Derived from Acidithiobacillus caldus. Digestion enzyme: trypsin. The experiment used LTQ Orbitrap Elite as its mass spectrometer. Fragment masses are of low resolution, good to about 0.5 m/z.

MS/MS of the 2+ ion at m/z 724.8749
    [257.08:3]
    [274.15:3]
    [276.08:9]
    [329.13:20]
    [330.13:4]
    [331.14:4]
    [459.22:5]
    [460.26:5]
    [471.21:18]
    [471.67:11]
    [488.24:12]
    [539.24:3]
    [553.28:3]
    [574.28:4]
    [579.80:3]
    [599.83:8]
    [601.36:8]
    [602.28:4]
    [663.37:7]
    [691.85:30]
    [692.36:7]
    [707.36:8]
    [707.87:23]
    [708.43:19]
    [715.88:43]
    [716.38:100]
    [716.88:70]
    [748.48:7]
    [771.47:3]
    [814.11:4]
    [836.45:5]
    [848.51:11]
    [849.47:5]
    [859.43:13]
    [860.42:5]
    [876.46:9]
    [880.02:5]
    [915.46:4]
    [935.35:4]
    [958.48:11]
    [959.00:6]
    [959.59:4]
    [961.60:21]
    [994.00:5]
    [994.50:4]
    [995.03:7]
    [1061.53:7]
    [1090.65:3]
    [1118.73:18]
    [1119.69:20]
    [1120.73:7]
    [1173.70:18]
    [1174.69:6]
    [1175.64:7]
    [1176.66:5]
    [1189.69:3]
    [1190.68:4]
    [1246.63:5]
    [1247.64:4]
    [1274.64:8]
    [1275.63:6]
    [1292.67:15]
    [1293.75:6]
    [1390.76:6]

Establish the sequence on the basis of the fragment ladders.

The precursor m/z of 724.8749 at charge 2+ translates to a neutral mass of 1447.735 Da.

y series, reading in from the C-terminus, initial value water plus a proton (19.018):
y2 274.15: +255.13 = a mass that would fit R + V
y4 459.22: +185.07 = a mass that would fit A + N, or G + K/Q
y? 848.51: +389.29 = a gap that this step does not resolve
y? 961.60: +113.09 = L/I
y? 1090.65: +129.05 = E
y? 1189.69: +99.04 = V
y? 1292.67: +102.98 = C
Final y -> MH+: 156.07 = R

We read the b series from the N-terminus, starting from a proton (1.007):
b? 488.24: +487.23 = a gap that this step does not resolve
b? 601.36: +113.12 = L/I
b? 748.48: +147.12 = F
b? 876.46: +127.98 = K/Q
b? 1061.53: +185.07 = a mass that would fit A + N, or G + K/Q
b? 1175.64: +114.11 = N
b? 1274.64: +99.00 = V
Remaining mass between the last b ion and MH+ - H2O: 156.09 = R

From b 876.46, y 459.22 and the neutral mass: 114.07 = N
From b 1061.53, y 459.22 and the neutral mass: 71.00 = A

Match: RCVELFQNANVR, calculated mass 1447.735 Da. Caveat: nothing in these steps tells L from I or K from Q.

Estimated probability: 99%
Fragment ions: y2 at 274.15, y4 at 459.22, y7 at 848.51, y8 at 961.60, y9 at 1090.65, y10 at 1189.69, y11 at 1292.67, b4 at 488.24, b5 at 601.36, b6 at 748.48, b7 at 876.46, b9 at 1061.53, b10 at 1175.64, b11 at 1274.64, b4-NH3 at 471.21, b7-NH3 at 859.43, a3 at 331.14, a11 at 1246.63, parent-H2O(2+) at 715.88, b5 isotope at 602.28, y7 isotope at 849.47, b7-NH3 isotope at 860.42, b10 isotope at 1176.66, y11 isotope at 1293.75